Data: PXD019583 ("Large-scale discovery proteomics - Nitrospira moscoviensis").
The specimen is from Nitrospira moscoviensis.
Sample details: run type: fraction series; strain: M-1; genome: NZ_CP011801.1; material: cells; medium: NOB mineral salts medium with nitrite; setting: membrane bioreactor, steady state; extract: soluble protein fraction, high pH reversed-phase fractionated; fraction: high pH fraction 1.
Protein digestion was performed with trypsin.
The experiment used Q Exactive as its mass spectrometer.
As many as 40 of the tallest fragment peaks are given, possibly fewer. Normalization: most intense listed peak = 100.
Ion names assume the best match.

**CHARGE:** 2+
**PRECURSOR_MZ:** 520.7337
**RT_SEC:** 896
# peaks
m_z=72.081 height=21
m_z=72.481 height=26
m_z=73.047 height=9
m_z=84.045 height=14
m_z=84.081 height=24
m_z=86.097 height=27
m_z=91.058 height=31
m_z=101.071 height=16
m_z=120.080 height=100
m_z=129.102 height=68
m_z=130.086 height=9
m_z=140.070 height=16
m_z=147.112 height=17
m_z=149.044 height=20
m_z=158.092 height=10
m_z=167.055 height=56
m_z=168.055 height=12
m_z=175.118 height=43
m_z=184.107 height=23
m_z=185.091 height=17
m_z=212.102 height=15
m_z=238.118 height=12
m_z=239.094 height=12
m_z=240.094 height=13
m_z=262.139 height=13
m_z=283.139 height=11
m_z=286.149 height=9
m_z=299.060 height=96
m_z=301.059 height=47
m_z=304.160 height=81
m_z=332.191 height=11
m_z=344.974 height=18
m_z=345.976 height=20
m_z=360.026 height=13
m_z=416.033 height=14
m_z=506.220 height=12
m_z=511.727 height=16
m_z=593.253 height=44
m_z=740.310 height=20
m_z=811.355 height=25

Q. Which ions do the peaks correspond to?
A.
| m/z | ion |
|---|---|
| 175.118 | y1 |
| 304.160 | y2 |
| 506.220 | y4 |
| 593.253 | y5 |
| 740.310 | y6 |
| 811.355 | y7 |
| 158.092 | y1-17 |
| 286.149 | y2-18 |
| 212.102 | b2-18 |
| 283.139 | b3-18 |
| 101.071 | a1 |
| 511.727 | p-18^2 |
| 84.045 | E-18 immonium |
| 120.080 | F immonium |

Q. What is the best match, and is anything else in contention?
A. QTAFSSDER (very strong)